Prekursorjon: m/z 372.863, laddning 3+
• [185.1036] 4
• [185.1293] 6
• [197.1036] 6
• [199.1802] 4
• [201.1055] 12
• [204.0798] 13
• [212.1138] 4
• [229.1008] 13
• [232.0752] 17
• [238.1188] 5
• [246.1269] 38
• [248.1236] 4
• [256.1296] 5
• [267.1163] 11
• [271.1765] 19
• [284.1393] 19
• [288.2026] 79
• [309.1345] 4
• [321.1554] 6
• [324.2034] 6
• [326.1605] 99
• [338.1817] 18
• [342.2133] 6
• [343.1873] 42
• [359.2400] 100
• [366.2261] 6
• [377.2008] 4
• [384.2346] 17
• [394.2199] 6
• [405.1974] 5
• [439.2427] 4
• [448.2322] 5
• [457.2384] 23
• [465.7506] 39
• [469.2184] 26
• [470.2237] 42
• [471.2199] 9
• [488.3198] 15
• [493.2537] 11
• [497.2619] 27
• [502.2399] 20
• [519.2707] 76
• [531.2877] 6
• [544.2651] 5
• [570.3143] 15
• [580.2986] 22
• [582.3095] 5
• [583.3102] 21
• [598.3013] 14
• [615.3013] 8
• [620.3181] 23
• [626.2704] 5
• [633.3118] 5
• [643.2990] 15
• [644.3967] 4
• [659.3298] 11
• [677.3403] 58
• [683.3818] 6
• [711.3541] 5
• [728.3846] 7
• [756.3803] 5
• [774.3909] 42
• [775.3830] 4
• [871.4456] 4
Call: WRPGTC[+57.0215]AIR, 99%
Monoisotopic mass: 1115.5658 Da | Cleavages seen: 7 of 8 | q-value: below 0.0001 | Order not fixed by the main ion series: I8-R9
Fragment assignments: y2 +IR at 288.2026, y3 +A at 359.2400, y4 +C[+57.0215] at 519.2707, y5 +T at 620.3181, y6 +G at 677.3403, y7 +P at 774.3909, y8++ +R at 465.7506, b2 +WR at 343.1873, b4 +PG at 497.2619, y2-NH3 at 271.1765, y3-NH3 at 342.2133, y4-NH3 at 502.2399, y6-H2O at 659.3298, y7-H2O at 756.3803, y8-NH3++ at 457.2384, b2-NH3 at 326.1605, b5-H2O at 580.2986, AI internal at 185.1293, C[+57.0215]A-CO internal at 204.0798, C[+57.0215]A internal at 232.0752, PGT-H2O internal at 238.1188, PGT internal at 256.1296

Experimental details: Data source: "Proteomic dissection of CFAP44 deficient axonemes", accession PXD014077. The specimen is from Leishmania mexicana MHOM/GT/2001/U1103. Sample conditions: strain: MHOM/GT/2001/U1103 Cas9 T7; material: flagellar skeletons (axonemes) of promastigotes; genotype: parental (Cas9 T7); extract: detergent- and salt-insoluble flagellar skeleton fraction. Digestion protease: trypsin. Mass spectrometer Q Exactive, fragmentation HCD.